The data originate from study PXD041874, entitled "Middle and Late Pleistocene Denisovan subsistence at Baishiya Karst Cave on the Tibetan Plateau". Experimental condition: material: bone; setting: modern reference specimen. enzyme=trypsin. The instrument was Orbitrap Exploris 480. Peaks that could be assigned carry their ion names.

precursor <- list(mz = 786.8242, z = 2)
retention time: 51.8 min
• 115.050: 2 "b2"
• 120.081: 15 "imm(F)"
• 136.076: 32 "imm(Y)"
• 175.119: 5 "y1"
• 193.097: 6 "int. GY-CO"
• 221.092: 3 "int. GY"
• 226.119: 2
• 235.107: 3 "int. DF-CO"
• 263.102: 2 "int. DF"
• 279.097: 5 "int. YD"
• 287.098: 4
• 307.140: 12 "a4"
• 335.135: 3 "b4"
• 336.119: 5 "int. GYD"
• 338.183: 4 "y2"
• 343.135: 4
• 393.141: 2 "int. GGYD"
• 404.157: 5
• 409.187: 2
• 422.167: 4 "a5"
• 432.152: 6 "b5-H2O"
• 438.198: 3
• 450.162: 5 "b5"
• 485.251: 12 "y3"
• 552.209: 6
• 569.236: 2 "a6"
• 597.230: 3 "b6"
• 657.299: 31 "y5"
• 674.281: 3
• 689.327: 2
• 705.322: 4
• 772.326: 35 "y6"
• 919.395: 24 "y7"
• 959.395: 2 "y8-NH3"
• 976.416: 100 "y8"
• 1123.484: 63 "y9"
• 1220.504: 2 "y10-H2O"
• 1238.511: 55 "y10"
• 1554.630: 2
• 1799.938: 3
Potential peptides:
1. GGGYDFGFDGDFYR - 0.99
Mods: none
Molecular formula: C73H89N17O23
Calculated mass: 1571.6317 Da
Mass error: +1.4 ppm
Backbone bonds with an ion: 10 of 13